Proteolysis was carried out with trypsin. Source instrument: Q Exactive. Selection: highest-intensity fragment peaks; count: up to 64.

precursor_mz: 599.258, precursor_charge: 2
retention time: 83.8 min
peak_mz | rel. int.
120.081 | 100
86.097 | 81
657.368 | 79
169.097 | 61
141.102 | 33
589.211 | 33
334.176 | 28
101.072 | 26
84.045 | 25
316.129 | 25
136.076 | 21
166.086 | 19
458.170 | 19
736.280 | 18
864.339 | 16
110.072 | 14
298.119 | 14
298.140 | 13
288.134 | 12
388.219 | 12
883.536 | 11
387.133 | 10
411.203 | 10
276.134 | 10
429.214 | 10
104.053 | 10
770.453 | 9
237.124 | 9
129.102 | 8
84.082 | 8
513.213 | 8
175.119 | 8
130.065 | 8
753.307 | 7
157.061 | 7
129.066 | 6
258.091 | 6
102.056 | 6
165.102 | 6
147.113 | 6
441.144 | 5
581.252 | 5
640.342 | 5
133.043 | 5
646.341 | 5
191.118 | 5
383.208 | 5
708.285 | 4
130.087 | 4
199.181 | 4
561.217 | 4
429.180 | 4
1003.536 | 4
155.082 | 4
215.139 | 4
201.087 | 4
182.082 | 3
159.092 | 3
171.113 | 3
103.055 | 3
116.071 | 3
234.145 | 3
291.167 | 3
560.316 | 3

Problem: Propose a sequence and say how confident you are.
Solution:
* C(cam)PEAMFQPAF - almost certain, 99%

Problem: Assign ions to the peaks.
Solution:
166.086 y(1)+
237.124 y(2)+
334.176 y(3)+
258.091 b(2)+
387.133 b(3)+
458.170 b(4)+
589.211 b(5)+
736.280 b(6)+
864.339 b(7)+
133.043 a(1)+
561.217 a(5)+
708.285 a(6)+
298.140 int PEA
429.180 int PEAM
84.045 imm E-H2O
101.072 imm Q
102.056 imm E
104.053 imm M
120.081 imm F

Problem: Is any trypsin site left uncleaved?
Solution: No site was missed.